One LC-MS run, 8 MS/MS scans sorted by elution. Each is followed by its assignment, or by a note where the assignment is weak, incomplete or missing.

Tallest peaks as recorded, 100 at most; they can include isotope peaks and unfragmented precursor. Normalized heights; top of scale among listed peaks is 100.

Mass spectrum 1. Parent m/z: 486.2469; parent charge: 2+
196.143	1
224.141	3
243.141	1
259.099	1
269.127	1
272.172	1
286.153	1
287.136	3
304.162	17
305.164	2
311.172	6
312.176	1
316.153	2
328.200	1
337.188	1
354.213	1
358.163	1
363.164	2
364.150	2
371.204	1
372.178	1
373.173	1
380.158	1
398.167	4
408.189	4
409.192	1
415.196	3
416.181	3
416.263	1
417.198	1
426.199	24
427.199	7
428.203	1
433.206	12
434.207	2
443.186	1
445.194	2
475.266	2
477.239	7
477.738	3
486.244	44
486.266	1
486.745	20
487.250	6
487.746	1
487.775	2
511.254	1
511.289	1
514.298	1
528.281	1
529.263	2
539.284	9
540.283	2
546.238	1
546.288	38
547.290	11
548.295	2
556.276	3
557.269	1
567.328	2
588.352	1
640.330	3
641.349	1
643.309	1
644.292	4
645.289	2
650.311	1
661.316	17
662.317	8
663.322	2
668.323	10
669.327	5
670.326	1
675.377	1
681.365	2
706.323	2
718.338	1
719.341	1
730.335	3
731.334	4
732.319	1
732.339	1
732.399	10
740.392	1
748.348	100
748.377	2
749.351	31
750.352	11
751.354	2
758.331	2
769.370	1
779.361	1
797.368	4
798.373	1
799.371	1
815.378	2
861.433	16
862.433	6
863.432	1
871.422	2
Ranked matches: none found

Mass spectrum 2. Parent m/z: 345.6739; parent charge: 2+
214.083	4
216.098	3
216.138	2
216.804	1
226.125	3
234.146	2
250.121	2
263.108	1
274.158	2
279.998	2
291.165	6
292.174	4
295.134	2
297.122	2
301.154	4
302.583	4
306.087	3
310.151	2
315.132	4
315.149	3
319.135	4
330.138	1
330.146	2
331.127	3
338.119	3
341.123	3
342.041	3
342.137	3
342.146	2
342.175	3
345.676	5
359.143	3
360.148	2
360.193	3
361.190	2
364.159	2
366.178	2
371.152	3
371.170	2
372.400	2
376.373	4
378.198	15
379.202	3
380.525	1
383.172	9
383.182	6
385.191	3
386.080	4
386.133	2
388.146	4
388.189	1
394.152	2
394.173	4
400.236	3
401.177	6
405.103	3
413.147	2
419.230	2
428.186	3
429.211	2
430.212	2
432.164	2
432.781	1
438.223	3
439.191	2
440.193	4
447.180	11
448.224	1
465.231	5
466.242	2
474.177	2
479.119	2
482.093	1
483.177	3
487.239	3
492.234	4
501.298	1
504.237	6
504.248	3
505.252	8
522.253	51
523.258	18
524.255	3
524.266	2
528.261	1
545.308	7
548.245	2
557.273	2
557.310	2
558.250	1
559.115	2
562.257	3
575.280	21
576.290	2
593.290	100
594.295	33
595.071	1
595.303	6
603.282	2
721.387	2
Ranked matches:
#1 PAGSSGSK (99%)
Elemental formula: C27H47N9O12 | Precursor mass error: -1.7 ppm | Share of listed intensity explained: 55% | Bonds covered: 6 of 7
Ions assigned: y2 (234.146) | y3 (291.165) | y4 (378.198) | y5 (465.231) | y6 (522.253) | y7 (593.290) | y2-18 (216.138) | y4-18 (360.193) | y6-18 (504.237) | y7-18 (575.280) | b6-18 (439.191) | prec(2+) (345.676) | int. AGS (216.098) | y4 M+1 (379.202) | y6 M+1 (523.258) | y6 M+2 (524.266) | y7 M+1 (594.295) | y7 M+2 (595.303)

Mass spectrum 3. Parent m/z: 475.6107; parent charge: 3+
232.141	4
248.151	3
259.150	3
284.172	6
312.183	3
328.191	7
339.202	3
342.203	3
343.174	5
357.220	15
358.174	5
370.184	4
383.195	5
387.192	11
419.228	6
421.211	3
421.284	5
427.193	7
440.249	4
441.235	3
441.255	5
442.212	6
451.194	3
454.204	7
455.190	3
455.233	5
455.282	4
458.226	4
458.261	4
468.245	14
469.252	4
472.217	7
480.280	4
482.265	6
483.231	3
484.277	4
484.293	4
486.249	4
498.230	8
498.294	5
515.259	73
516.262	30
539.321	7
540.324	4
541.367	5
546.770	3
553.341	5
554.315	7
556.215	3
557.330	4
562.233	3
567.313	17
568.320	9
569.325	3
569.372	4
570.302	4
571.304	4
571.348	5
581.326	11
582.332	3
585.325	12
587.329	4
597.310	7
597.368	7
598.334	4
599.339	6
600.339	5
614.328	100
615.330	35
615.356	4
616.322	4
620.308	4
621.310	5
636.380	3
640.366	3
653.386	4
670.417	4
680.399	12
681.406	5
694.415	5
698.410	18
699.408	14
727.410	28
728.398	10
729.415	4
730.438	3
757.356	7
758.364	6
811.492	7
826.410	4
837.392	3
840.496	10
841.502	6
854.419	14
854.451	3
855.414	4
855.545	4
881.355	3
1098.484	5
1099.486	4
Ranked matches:
#1 EKEVVLLVATE[-18.0106]GR (50%)
#2 EKEVVLLVAT[-18.0106]EGR (35%)
Same sequence; the site is what is uncertain.
Ions assigned for the first candidate: y2 (232.141) | y3 (343.174) | y5 (515.259) | y6 (614.328) | y7 (727.410) | y8 (840.496) | b3 (387.192) | b5 (585.325) | b6 (698.410) | b7 (811.492) | y4-17 (427.193) | y5-17 (498.230) | b4-18 (468.245) | b5-18 (567.313) | b6-18 (680.399) | a5 (557.330) | a6 (670.417) | int. VATE[-18.0106] (383.195) | b4-18 M+1 (469.252) | y5 M+1 (516.262) | b5-18 M+1 (568.320) | b5-18 M+2 (569.325) | y6 M+1 (615.330) | b6-18 M+1 (681.406) | b6 M+1 (699.408) | y8 M+1 (841.502)

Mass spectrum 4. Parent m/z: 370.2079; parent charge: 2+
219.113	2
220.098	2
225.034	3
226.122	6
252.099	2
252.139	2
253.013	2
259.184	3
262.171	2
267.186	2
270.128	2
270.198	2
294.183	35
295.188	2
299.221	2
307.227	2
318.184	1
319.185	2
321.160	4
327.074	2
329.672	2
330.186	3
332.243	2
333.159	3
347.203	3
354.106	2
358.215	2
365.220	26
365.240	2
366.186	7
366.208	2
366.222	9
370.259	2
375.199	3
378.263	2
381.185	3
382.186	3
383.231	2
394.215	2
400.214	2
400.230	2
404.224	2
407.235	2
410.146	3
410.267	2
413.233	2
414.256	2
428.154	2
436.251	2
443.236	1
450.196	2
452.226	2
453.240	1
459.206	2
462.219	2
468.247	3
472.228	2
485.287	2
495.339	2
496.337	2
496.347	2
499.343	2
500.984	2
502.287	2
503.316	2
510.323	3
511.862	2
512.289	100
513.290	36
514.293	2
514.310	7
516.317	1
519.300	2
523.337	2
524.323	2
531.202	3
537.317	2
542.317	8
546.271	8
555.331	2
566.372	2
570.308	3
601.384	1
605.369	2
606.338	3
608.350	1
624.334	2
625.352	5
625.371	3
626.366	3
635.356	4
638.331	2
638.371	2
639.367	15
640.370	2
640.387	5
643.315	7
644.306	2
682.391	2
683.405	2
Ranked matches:
#1 GGIFAFK (90%)
Elemental formula: C37H54N8O8 | Precursor mass error: -7.0 ppm | Share of listed intensity explained: 47% | Bonds covered: 5 of 6
Ions assigned: y2 (294.183) | y3 (365.220) | y4 (512.289) | y5 (625.371) | y6 (682.391) | b4 (375.199) | y5-17 (608.350) | int. FA (219.113) | int. GIF (318.184) | y2 M+1 (295.188) | y4 M+1 (513.290) | y4 M+2 (514.293)

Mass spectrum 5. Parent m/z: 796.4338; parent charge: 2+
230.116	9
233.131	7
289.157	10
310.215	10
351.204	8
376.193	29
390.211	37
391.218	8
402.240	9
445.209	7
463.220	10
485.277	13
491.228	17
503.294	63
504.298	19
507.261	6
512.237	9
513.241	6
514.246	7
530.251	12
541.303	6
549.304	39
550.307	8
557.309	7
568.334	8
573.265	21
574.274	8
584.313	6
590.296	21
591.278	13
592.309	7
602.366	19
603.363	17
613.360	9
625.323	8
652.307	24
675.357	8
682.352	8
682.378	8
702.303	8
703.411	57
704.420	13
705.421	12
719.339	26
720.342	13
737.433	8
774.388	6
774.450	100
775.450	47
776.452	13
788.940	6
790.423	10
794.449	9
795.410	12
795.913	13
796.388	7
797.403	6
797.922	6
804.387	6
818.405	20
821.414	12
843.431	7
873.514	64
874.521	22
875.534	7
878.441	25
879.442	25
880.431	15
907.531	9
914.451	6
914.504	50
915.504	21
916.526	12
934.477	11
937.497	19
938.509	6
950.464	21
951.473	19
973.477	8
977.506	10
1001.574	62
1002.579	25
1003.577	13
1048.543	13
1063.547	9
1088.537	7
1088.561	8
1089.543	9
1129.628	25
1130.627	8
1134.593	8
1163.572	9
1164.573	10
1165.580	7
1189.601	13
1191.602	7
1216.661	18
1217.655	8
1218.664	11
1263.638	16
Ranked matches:
#1 DIFSQQVATVIQSR (99%)
Elemental formula: C69H114N20O23 | Precursor mass error: +10.3 ppm | Share of listed intensity explained: 53% | Bonds covered: 10 of 13
Ions assigned: y3 (390.211) | y4 (503.294) | y5 (602.366) | y6 (703.411) | y7 (774.450) | y8 (873.514) | y9 (1001.574) | y10 (1129.628) | y11 (1216.661) | y12(2+) (682.378) | b3 (376.193) | b4 (463.220) | b5 (591.278) | b6 (719.339) | b7 (818.405) | b10 (1089.543) | y4-18 (485.277) | b4-18 (445.209) | b5-18 (573.265) | b6-17 (702.303) | b9-17 (973.477) | int. FSQQ (491.228) | y3 M+1 (391.218) | y4 M+1 (504.298) | y6 M+1 (704.420) | y6 M+2 (705.421) | b6 M+1 (720.342) | y7 M+1 (775.450) | y7 M+2 (776.452) | y8 M+1 (874.521) | y9 M+1 (1002.579) | y9 M+2 (1003.577) | y10 M+1 (1130.627) | y11 M+1 (1217.655) | y11 M+2 (1218.664)

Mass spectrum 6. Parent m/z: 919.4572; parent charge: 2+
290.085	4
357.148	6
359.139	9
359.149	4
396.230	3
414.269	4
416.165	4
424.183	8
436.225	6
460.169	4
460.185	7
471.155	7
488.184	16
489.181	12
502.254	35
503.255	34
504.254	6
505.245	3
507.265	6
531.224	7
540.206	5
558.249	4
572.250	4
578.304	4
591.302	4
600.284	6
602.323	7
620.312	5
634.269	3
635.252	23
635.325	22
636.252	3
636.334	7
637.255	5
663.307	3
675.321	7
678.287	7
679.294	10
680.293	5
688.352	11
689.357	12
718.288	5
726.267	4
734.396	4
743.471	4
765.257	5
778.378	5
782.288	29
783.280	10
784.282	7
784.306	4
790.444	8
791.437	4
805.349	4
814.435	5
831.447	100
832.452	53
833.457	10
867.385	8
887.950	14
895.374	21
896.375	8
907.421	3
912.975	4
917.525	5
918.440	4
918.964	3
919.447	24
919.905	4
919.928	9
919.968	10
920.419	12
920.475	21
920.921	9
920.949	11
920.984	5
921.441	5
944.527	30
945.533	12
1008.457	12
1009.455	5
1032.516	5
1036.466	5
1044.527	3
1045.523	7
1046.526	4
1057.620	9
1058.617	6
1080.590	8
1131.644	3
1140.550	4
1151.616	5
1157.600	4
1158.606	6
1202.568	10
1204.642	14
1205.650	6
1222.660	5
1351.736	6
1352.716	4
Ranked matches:
#1 DC[+71.0371]LQFIDQLSVPEEK picked at isotope +3 (60%)
Ions assigned: y4 (502.254) | y6 (688.352) | y9 (1044.527) | y10 (1157.600) | b2 (290.085) | b4 (531.224) | b5 (678.287) | y4 M+1 (503.255) | y4 M+2 (504.254) | b5 M+1 (679.294) | b5 M+2 (680.293) | y6 M+1 (689.357) | y9 M+1 (1045.523) | y9 M+2 (1046.526) | y10 M+1 (1158.606)

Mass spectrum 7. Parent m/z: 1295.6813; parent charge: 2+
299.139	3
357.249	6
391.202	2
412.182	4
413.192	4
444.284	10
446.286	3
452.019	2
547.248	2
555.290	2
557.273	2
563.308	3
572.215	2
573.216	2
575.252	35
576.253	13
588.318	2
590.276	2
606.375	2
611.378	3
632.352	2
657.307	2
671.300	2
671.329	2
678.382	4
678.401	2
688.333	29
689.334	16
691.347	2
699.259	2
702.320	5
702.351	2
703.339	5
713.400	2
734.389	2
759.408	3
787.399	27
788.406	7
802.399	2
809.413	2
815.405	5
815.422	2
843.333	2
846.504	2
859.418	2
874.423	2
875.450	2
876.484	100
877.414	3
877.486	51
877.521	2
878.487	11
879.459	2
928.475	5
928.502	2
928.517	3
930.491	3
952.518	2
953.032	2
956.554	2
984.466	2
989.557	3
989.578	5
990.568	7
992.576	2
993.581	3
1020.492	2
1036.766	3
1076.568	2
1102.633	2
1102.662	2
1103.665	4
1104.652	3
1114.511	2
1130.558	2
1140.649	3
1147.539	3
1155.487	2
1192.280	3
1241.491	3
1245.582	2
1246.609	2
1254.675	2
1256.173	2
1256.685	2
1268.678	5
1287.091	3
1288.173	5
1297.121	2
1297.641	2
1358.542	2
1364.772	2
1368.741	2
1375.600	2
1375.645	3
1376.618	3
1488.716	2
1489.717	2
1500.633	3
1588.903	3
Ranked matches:
#1 [-18.0106]-ESVNYLVSQQNMLLIPTSFSPLK (75%)
Ions assigned: y3 (357.249) | y4 (444.284) | y6 (678.382) | y8 (876.484) | y9 (989.557) | y10 (1102.662) | y14 (1588.903) | b4 (412.182) | b5 (575.252) | b6 (688.333) | b7 (787.399) | b8 (874.423) | b10 (1130.558) | b12 (1375.645) | b13 (1488.716) | b6-17 (671.300) | b9-18 (984.466) | a5 (547.248) | a7 (759.408) | b5 M+1 (576.253) | b6 M+1 (689.334) | b7 M+1 (788.406) | y8 M+1 (877.486) | y8 M+2 (878.487) | b13 M+1 (1489.717)

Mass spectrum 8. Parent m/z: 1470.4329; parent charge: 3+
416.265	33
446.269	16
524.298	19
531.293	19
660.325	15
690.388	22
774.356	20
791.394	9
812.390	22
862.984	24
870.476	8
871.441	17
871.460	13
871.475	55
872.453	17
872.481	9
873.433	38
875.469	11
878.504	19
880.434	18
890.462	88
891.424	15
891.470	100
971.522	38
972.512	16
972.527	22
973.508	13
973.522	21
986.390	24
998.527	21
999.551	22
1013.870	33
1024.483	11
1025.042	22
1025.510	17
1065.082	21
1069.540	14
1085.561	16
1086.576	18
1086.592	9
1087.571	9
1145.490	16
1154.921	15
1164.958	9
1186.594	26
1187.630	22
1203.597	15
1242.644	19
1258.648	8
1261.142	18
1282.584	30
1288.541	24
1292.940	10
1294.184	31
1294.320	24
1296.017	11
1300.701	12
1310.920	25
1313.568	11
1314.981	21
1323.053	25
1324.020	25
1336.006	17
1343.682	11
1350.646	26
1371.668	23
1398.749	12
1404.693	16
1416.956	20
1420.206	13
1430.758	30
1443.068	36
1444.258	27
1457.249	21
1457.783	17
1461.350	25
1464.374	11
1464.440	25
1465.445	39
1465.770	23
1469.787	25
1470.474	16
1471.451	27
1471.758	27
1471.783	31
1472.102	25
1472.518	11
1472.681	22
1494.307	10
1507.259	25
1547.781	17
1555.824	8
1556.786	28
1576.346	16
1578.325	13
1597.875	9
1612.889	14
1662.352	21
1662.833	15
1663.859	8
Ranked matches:
#1 LAELNSYVPVTAYTGPLVEDFLSGFQ[+0.9840]VVVLTNTPLEDQLR (55%)
Ions assigned: y3 (416.265) | y4 (531.293) | y5 (660.325) | y7 (870.476) | y8 (971.522) | y9 (1085.561) | y10 (1186.594) | y12 (1398.749) | y22(2+) (1261.142) | y26(2+) (1444.258) | y30(2+) (1662.352) | b7 (791.394) | b8 (890.462) | b10 (1086.576) | b11 (1187.630) | b12 (1258.648) | b7-17 (774.356) | b8-17 (873.433) | b10-17 (1069.540) | b13-17 (1404.693) | prec-18(3+) (1464.440) | b8 M+1 (891.470) | y8 M+1 (972.527) | y8 M+2 (973.522) | b10 M+1 (1087.571)

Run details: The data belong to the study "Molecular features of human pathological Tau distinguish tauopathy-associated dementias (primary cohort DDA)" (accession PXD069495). Sample source (organism): Homo sapiens. Sample conditions: material: cerebral cortex; clinical group: Alzheimer disease; extract: sarkosyl-insoluble fraction. The proteins had been digested by trypsin. Tandem mass spectra were obtained on timsTOF Pro.